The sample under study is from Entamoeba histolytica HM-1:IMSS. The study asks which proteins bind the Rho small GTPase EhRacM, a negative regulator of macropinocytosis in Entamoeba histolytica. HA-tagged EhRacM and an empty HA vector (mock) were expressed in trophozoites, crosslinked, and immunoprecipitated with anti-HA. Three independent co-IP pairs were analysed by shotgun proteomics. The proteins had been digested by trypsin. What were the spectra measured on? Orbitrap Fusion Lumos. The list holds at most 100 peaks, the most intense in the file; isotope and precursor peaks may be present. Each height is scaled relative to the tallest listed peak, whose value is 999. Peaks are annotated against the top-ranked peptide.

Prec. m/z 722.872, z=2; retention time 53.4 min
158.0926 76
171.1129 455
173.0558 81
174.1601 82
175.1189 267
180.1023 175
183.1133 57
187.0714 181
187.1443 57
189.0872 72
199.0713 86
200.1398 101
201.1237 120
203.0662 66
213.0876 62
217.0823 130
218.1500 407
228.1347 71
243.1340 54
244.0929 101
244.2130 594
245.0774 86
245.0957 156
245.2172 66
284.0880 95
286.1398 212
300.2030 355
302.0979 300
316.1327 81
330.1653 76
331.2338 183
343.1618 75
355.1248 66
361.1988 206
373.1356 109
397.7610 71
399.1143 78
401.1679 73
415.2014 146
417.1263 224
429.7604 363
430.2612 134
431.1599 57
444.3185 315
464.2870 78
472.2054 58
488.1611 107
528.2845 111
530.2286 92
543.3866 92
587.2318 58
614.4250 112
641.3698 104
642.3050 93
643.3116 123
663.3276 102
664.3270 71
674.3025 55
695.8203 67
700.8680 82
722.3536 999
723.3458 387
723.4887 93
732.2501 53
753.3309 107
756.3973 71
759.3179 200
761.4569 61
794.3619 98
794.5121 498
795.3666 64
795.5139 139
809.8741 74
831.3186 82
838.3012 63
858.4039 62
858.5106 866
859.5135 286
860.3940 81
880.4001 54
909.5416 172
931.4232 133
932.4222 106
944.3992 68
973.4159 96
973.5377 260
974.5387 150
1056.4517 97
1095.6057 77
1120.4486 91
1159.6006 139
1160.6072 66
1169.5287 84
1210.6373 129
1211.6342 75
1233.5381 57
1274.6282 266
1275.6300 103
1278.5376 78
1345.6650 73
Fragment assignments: y2 = 218.1500 | y3 = 331.2338 | y4 = 444.3185 | y5 = 543.3866 | y6 = 614.4250 | y7 = 761.4569 | y8 = 858.5106 | y8²⁺ = 429.7604 | y9 = 973.5377 | y11 = 1159.6006 | y12 = 1274.6282 | y13 = 1345.6650 | b2 = 171.1129 | b3 = 286.1398 | b4 = 343.1618 | b5 = 472.2054 | b6 = 587.2318 | b8 = 831.3186 | y2-H2O = 200.1398 | y2-NH3 = 201.1237 | y8-CH4SO = 794.5121 | y8-CH4SO²⁺ = 397.7610 | y9-CH4SO = 909.5416 | y11-CH4SO = 1095.6057 | y12-CH4SO = 1210.6373 | int(ADG) = 244.0929 | int(DGE-H2O) = 284.0880 | int(DGE) = 302.0979 | int(PM(+15.99)A) = 316.1327 | int(ADGE) = 373.1356 | int(PM(+15.99)AV) = 415.2014 | int(DGED) = 417.1263 | int(DPM(+15.99)A) = 431.1599 | int(PM(+15.99)AVL) = 528.2845 | int(PM(+15.99)AVLI) = 641.3698 | y8²⁺ 13C = 430.2612 | y8-CH4SO 13C = 795.5139 | y8 13C = 859.5135 | y9 13C = 974.5387 | y11 13C = 1160.6072 | y12-CH4SO 13C = 1211.6342 | y12 13C = 1275.6300
Possible peptides:
- VADGEDPM(+15.99)AVLIAK | 99%
Modified residues: oxidation on M8; Intensity explained: 51%; Cleavages seen: 12 of 13; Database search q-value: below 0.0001